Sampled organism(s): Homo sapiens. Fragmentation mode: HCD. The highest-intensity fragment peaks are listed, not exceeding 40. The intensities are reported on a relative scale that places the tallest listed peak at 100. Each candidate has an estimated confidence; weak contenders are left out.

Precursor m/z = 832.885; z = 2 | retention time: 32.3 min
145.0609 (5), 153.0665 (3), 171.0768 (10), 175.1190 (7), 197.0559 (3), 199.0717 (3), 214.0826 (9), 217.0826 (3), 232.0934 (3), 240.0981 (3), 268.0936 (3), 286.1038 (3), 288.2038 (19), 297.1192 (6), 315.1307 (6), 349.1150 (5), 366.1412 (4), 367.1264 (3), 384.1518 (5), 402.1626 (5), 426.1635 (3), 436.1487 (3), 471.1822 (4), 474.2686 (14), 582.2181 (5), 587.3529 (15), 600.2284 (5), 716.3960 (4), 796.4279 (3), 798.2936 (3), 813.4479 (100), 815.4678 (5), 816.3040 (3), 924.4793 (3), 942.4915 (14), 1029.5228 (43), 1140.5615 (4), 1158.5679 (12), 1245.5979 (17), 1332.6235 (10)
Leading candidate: SGSTSSESEPELGEIR, 99%
PTMs: none
Organism: Homo sapiens
Neutral mass: 1663.755 Da
Order taken from the database: S1-G2, G13-E14
Labelled peaks:
145.0609,b2
175.1190,y1
199.0717,int. SE-H2O
214.0826,b3-H2O
217.0826,int. SE
232.0934,b3
288.2038,y2
315.1307,b4-H2O
402.1626,b5-H2O
474.2686,y4
587.3529,y5
716.3960,y6
796.4279,y7-NH3
813.4479,y7
924.4793,y8-H2O
942.4915,y8
1029.5228,y9
1140.5615,y10-H2O
1158.5679,y10
1245.5979,y11
1332.6235,y12